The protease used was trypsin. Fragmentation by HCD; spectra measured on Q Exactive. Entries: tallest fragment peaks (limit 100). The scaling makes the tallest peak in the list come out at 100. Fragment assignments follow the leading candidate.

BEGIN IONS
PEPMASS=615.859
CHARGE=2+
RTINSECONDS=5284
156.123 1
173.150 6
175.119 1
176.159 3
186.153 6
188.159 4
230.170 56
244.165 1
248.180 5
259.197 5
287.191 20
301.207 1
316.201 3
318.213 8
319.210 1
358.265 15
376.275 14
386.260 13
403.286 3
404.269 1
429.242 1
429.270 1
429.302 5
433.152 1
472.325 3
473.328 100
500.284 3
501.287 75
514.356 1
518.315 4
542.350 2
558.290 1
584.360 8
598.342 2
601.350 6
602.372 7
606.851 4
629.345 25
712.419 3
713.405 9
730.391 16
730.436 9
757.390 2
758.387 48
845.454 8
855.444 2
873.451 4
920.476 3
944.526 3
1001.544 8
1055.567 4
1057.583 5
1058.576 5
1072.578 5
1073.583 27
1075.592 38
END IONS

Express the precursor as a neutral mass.
It comes to 1229.703 Da, via (m/z − 1.00728) × 2.

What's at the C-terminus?
Lysine, written K.

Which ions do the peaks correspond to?
376.275 y1 +K[TMT6plex]
473.328 y2 +P
602.372 y3 +E
730.436 y4 +Q
845.454 y5 +D
944.526 y6 +V
287.191 b1 +[TMT6plex]-G
386.260 b2 +V
501.287 b3 +D
629.345 b4 +Q
758.387 b5 +E
855.444 b6 +P
584.360 y3-H2O
712.419 y4-H2O
713.405 y4-NH3
259.197 a1
358.265 a2
601.350 a4
730.391 a5
606.851 parent-H2O^2
230.170 tag ion

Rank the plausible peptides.
[TMT6plex]-GVDQEPK[TMT6plex]
Probability correct: 0.99

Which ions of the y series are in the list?
y1, y2, y3, y4, y5 and y6.

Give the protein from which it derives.
Cadherin-13 (CDH13, P55290), residues 179 to 185.